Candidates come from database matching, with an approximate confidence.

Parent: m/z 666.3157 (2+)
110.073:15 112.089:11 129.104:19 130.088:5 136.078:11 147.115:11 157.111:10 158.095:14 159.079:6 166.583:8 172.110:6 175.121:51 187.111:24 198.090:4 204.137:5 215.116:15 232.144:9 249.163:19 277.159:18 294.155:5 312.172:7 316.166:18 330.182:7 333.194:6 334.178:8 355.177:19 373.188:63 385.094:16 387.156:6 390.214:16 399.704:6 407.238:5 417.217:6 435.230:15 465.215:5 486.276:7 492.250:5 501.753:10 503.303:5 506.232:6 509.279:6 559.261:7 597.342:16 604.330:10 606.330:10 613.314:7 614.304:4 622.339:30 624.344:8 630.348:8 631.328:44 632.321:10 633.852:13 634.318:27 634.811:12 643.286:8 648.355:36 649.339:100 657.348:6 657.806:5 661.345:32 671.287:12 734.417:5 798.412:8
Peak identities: {"immonium H": 110.073, "y1-H2O+": 129.104, "y1-NH3+": 130.088, "y1+": 147.115, "a2+": 187.111, "y2+": 204.137, "b4+": 387.156, "y7++": 399.704, "y4+": 465.215, "y9++": 501.753, "y10++": 559.261, "y6-CH4SO+": 597.342, "prec-CH4SO++": 634.318, "prec-NH3++": 657.806, "y6+": 661.345, "b6+": 671.287, "y7+": 798.412}
Match: DVDGFHPVNM(ox)GK
Posterior probability: 99%
Calculated monoisotopic mass: 1330.5976 Da
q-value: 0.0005

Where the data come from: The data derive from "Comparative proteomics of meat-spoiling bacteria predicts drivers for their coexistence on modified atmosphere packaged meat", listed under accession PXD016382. The sample: material: bacterial cells; medium: meat simulation medium; time: exponential growth phase. Digestion enzyme: trypsin. Instrument: Q Exactive HF-X, HCD.